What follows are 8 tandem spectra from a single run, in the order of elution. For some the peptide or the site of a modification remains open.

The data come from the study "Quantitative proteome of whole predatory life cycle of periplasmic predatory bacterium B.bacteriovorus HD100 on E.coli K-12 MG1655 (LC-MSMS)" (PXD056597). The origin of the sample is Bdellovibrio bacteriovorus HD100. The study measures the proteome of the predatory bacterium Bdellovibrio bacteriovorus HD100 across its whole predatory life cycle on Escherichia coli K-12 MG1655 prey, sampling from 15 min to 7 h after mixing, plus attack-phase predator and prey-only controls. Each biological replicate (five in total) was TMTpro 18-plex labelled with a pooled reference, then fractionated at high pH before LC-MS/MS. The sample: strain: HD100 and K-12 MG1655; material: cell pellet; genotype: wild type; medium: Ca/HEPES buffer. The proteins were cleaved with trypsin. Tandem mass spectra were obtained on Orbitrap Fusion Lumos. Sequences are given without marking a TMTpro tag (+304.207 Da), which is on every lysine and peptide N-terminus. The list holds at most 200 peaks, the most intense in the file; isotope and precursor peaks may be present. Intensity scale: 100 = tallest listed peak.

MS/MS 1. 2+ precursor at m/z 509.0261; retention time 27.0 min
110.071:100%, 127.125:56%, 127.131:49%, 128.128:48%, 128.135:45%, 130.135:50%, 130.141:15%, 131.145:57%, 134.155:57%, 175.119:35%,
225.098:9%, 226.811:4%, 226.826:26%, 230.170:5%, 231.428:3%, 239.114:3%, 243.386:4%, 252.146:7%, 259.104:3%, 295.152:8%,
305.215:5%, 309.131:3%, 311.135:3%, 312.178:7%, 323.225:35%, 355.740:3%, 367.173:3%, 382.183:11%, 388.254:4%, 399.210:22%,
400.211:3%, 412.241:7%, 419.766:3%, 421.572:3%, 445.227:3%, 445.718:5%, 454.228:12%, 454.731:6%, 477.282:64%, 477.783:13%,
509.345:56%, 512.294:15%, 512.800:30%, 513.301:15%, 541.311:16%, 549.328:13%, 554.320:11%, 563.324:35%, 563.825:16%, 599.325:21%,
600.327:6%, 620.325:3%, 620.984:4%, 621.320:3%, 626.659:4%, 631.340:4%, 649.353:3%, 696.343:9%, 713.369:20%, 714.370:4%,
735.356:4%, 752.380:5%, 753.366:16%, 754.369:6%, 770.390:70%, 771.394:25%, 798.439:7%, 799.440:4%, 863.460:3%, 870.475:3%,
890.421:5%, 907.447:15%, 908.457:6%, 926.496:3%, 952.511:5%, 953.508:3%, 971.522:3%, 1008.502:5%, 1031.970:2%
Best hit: no reliable match

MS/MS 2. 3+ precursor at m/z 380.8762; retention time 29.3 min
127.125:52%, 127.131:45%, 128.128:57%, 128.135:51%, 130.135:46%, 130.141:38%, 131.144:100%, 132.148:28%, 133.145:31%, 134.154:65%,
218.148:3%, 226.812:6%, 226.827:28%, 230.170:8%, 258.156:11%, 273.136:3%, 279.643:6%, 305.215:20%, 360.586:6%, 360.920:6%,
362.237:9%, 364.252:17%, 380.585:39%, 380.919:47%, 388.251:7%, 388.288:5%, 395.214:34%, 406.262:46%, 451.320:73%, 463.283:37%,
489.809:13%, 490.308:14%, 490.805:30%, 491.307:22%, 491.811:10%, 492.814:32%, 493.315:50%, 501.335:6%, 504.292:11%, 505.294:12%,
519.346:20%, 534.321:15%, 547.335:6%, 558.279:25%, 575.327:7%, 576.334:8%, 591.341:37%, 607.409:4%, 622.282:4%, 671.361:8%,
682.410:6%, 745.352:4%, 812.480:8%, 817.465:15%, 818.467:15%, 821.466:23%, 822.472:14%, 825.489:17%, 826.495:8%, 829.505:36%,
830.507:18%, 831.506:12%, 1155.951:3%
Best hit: no peptide assigned

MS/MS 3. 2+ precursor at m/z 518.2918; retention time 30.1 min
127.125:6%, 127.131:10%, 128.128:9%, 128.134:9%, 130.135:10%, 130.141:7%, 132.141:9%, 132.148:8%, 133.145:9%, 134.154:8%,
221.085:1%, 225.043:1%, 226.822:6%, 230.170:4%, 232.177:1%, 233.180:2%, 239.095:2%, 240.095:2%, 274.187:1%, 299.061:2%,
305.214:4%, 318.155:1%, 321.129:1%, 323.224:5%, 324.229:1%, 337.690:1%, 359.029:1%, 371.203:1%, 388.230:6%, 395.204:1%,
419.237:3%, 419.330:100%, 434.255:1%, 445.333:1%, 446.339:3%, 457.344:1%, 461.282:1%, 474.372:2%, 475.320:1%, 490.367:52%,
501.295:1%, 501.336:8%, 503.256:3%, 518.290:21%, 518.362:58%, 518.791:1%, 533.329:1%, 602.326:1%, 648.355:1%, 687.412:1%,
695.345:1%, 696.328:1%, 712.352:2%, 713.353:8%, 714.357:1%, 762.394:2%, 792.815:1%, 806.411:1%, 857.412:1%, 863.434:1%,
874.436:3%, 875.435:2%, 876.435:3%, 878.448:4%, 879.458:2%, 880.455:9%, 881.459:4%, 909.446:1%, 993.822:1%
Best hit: unassigned

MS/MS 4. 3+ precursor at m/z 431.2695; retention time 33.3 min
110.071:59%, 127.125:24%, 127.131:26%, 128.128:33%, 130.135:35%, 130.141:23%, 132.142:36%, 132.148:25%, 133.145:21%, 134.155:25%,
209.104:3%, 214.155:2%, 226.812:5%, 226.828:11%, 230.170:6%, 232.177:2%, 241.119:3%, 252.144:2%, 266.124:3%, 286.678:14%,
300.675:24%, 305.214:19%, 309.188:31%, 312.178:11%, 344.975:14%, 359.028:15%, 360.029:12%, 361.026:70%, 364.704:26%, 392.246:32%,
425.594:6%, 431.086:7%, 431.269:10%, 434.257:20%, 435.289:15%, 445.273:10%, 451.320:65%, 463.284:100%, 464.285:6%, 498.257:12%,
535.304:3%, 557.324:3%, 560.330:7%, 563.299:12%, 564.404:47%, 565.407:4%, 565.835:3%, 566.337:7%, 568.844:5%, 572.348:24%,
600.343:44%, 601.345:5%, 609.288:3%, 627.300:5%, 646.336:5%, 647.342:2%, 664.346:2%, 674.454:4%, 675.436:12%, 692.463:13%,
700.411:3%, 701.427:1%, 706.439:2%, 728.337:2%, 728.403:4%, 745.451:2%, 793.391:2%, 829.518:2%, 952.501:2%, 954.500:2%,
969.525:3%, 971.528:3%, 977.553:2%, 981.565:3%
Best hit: no peptide assigned

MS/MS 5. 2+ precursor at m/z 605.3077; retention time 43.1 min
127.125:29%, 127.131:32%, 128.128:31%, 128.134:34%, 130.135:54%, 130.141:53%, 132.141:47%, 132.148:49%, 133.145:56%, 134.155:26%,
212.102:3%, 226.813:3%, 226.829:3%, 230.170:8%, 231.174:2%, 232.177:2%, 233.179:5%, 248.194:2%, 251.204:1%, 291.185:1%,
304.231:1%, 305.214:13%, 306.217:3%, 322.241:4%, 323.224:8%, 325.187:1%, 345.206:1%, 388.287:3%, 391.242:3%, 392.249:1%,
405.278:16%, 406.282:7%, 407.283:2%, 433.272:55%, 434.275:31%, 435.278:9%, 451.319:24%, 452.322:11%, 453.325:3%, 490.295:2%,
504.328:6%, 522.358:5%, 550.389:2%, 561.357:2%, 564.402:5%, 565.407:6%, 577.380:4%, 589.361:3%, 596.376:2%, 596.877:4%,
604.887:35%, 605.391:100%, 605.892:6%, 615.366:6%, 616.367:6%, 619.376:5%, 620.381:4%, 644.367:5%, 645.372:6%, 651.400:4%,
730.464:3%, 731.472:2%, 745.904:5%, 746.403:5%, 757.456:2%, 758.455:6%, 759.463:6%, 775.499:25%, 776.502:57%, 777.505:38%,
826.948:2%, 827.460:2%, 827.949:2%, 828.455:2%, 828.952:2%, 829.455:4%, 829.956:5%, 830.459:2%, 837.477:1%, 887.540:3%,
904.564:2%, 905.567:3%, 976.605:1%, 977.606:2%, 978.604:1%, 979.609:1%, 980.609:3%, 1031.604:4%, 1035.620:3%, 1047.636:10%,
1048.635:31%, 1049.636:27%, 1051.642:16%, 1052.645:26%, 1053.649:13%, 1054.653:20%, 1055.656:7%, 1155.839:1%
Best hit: no confident match

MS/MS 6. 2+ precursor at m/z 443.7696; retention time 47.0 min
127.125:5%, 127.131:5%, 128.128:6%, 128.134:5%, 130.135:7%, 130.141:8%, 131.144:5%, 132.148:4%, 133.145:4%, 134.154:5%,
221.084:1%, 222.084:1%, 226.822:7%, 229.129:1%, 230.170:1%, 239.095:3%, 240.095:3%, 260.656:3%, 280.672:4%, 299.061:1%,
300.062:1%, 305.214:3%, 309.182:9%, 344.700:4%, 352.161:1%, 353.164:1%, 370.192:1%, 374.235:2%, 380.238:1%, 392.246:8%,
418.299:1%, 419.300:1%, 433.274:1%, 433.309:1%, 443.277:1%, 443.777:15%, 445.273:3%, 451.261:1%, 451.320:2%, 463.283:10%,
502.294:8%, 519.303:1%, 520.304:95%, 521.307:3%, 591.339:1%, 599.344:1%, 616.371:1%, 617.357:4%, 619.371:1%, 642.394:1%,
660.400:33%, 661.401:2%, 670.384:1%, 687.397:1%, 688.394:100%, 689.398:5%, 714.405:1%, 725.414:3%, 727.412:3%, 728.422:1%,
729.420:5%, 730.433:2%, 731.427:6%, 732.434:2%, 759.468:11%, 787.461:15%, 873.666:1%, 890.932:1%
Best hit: unassigned

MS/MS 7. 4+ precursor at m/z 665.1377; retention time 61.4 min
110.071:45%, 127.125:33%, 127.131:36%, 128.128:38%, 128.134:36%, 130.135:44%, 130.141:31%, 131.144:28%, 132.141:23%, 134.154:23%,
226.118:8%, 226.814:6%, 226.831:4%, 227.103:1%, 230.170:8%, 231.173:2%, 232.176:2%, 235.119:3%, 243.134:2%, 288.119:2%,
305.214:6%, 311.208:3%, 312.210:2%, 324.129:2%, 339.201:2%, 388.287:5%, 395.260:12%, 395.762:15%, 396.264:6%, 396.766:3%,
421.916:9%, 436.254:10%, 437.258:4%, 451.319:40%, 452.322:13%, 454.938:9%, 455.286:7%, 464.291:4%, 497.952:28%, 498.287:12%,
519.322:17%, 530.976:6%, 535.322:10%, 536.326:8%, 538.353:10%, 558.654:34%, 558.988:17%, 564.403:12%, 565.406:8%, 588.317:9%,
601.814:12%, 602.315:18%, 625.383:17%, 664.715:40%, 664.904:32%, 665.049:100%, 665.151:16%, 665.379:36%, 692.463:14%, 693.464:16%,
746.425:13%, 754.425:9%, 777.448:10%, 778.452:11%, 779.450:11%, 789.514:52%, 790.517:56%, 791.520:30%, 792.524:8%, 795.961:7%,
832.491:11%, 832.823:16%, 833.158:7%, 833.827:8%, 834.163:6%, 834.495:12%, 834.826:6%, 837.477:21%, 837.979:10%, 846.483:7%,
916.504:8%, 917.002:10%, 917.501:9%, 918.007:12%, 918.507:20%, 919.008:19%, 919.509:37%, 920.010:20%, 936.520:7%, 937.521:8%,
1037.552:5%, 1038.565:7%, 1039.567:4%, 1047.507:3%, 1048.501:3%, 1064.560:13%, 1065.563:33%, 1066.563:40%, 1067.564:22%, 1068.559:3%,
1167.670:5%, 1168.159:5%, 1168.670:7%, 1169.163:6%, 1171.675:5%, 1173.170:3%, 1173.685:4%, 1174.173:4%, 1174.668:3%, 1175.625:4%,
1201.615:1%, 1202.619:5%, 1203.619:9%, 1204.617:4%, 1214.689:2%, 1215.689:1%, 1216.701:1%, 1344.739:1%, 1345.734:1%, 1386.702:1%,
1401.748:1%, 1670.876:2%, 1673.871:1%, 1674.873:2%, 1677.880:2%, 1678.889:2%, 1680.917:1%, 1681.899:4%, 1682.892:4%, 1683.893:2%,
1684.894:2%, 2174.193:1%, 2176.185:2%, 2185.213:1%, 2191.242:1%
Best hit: KYHPEVEVTVIESSK
Probability: 0.95
Close rivals: -
Assigned peaks:
| m/z | ion |
|---|---|
| 110.071 | H immonium |
| 127.125 | reporter ion |
| 127.131 | reporter ion |
| 128.128 | reporter ion |
| 128.134 | reporter ion |
| 130.135 | reporter ion |
| 130.141 | reporter ion |
| 131.144 | reporter ion |
| 132.141 | reporter ion |
| 134.154 | reporter ion |
| 305.214 | whole tag |
| 421.916 | b5+++ |
| 451.319 | y1 |
| 452.322 | y1 iso1 |
| 454.938 | b6+++ |
| 497.952 | b7+++ |
| 498.287 | b7+++ iso1 |
| 519.322 | b3++ |
| 530.976 | b8+++ |
| 538.353 | y2 |
| 625.383 | y3 |
| 746.425 | b7++ |
| 754.425 | y4 |
| 795.961 | b8++ |
| 837.477 | b9-H2O++ |
| 837.979 | b9-H2O++ iso1 |
| 846.483 | b9++ |
Further peaks fit a co-eluting peptide: MVLETGEHPGALK, charge 3, m/z 664.05; its peaks: b2 535.322, y2 564.403, y4 692.463, b4 777.448, y5 789.514, b7 1064.560, b8 1201.615

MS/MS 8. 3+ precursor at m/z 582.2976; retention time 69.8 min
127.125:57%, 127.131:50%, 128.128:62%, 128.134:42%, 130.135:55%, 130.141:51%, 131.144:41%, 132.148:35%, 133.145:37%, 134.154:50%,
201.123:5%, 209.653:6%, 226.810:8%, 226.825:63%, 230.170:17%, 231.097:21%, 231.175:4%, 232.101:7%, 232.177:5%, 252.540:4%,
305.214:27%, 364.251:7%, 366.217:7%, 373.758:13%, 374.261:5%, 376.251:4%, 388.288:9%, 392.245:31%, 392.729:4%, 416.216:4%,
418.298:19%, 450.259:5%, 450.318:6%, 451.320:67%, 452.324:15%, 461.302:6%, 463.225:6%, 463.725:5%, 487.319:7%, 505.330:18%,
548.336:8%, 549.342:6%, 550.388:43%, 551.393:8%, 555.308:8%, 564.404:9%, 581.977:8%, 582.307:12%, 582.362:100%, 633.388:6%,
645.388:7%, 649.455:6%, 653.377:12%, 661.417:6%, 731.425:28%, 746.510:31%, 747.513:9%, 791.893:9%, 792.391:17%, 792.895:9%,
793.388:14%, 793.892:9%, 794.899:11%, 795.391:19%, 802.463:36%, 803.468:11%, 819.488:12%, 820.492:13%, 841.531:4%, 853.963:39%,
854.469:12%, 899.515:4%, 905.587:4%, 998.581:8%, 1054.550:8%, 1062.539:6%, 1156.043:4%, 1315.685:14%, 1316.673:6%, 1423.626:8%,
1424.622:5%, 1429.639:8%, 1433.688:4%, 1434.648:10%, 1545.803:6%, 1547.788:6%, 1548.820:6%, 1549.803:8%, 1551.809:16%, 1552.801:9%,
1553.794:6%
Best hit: unidentified